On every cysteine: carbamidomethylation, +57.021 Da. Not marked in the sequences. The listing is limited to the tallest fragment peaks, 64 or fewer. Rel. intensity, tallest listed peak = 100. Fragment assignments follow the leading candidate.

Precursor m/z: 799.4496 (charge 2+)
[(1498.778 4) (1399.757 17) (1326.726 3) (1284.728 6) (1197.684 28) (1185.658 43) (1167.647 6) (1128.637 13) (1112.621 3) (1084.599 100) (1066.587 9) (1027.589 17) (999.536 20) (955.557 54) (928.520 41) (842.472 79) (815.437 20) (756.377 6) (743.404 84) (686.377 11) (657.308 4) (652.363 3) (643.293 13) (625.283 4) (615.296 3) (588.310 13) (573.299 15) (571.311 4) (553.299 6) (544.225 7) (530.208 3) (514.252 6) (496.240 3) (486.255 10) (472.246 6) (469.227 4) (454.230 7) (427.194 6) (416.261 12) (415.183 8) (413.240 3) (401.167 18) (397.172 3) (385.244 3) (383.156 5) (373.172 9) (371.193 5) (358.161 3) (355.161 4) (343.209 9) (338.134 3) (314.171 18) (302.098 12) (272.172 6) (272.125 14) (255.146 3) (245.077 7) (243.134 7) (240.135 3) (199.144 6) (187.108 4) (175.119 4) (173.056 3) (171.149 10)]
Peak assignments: 175.119 y1 | 416.261 y4 | 588.310 y6 | 815.437 y8 | 928.520 y9 | 1027.589 y10 | 1128.637 y11 | 1185.658 y12 | 1284.728 y13 | 1399.757 y14 | 199.144 b2 | 314.171 b3 | 413.240 b4 | 571.311 b6 | 1167.647 y12-H2O | 553.299 b6-H2O | 652.363 b7-H2O | 171.149 a2 | 385.244 a4 | 272.125 internal DVG | 371.193 internal VDVG | 373.172 internal DVGT
Best hit: VVDVGTVIQVGDGIAR [high, 99%]
Elemental formula: C69H120N20O23
Calculated mass: 1596.8835 Da
Error: +0.7 ppm
Residues whose order the peaks leave open: Q9-V10, G11-D12, G13-A15

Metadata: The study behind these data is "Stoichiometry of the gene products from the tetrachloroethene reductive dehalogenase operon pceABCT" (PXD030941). The digestion used trypsin. Instrument for these spectra: Orbitrap Exploris 480.